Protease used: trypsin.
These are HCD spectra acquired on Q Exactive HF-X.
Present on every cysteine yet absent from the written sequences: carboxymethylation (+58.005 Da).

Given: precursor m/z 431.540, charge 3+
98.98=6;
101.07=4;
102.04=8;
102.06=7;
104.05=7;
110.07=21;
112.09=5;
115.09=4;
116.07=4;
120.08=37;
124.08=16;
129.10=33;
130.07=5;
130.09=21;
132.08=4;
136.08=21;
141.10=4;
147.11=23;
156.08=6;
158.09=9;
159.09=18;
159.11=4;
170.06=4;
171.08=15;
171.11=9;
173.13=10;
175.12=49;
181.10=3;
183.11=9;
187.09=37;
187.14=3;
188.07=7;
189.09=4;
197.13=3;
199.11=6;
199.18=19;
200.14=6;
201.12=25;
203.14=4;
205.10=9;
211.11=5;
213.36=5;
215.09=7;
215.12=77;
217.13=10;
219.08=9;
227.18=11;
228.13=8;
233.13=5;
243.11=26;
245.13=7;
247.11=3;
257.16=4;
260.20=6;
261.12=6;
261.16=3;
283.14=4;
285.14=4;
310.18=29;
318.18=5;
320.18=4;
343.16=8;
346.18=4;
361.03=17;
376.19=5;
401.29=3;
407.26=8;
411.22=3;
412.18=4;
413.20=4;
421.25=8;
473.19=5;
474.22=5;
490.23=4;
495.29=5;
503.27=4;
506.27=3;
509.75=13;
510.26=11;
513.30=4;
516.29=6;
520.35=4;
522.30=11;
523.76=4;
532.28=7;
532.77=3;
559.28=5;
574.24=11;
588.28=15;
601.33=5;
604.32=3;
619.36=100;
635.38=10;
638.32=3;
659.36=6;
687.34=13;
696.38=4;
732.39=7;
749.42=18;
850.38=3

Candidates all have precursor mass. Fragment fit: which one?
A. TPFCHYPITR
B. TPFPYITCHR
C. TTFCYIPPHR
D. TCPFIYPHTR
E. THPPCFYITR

B. Looking at matched b and y ions, we get 4 for A, 7 for B, 2 for C, 1 for D and 1 for E.

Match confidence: firm
Ion assignments: 175.12 [y1], 120.08 [imm(F)], 110.07 [imm(H)], 136.08 [imm(Y)], 588.28 [b5-H2O], 574.24 [y4], 158.09 [y1-NH3], 171.11 [a2], 199.11 [b2], 112.09 [imm(R-NH3)], 318.18 [a3], 473.19 [y3], 474.22 [y7^2+], 346.18 [b3], 850.38 [y6], 181.10 [b2-H2O]